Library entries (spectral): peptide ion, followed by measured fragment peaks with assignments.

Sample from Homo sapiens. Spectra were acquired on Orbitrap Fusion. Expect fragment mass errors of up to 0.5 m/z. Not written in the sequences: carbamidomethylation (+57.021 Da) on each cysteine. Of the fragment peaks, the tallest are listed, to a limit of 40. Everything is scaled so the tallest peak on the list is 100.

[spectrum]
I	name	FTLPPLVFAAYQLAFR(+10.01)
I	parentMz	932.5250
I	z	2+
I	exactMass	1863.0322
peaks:
752.17=100 y13++
1096.56=34 y9
1097.52=25 y9 isotope
1405.75=23 y12
752.91=22
1406.74=22 y12 isotope
1503.78=19 y13 isotope
1502.78=17 y13
1195.59=16 y10
1196.60=15 y10 isotope
949.50=14 y8
407.29=11
231.13=10 b2-H2O
308.22=10
878.47=10 y7
1504.80=9
950.48=9 y8 isotope
1407.72=8
211.16=8
1308.67=7 y11
183.18=6
1309.64=6 y11 isotope
1098.52=6
807.43=6 y6
879.47=5 y7 isotope
344.21=5 b3-H2O
310.20=4
379.27=4
704.00=4
554.34=4
296.15=4
408.30=4
185.14=4 y1
249.11=3 b2
1197.61=3
221.16=3 a2
808.47=3
403.23=3 y3
644.44=3 y5
1310.62=2
Reliability: very high, 99%

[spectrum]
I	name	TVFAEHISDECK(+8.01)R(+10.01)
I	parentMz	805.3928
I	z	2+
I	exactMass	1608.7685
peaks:
812.36=100 y6
1062.54=74 y8
705.57=71 y11++
925.45=71 y7
531.85=55 y8++
173.09=54 a2
490.27=54
201.13=44 b2
185.20=44 y1
1191.52=44 y9
610.31=36 y4
348.21=36 b3
1262.57=33 y10
1063.49=29 y8 isotope
685.34=27 b6
1409.65=27 y11
787.57=25
926.44=24 y7 isotope
796.52=23 precursor-H2O++
813.36=22 y6 isotope
631.74=22 y10++
508.30=21
657.29=19 a6
1263.56=18 y10 isotope
445.16=16
596.48=16 y9++
1410.63=15 y11 isotope
219.11=15
1192.54=14 y9 isotope
725.34=12 y5
223.14=12
137.15=12
798.42=11 b7
1061.53=11
419.21=11 b4
303.12=11
696.49=10 y11-H2O++
632.51=10
485.20=10
754.67=10
Reliability: very high, 99%

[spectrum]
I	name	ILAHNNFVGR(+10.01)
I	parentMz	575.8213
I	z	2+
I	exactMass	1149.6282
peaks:
427.28=100 y7++
716.37=94 y6
781.26=70
924.40=58 y8
462.77=51 y8++
110.13=48 H immonium
199.14=42 a2
853.39=39 y7
925.40=30 y8 isotope
209.10=29 b2-H2O
717.35=28 y6 isotope
227.20=28 b2
602.34=27 y5
519.36=24 y9++
136.07=23
678.27=21
894.33=20
242.14=16 y2
854.39=15 y7 isotope
418.60=15
181.17=14
549.22=14 b5
185.15=14 y1
488.28=14 y4
258.07=13
187.08=13
445.34=12
837.39=12
129.07=12
249.09=12
699.35=11 y6-NH3
240.05=10
454.26=10
908.34=9
1037.47=9 y9
252.06=9
779.33=9
235.13=9
875.37=8
501.95=8
Reliability: very high, 99%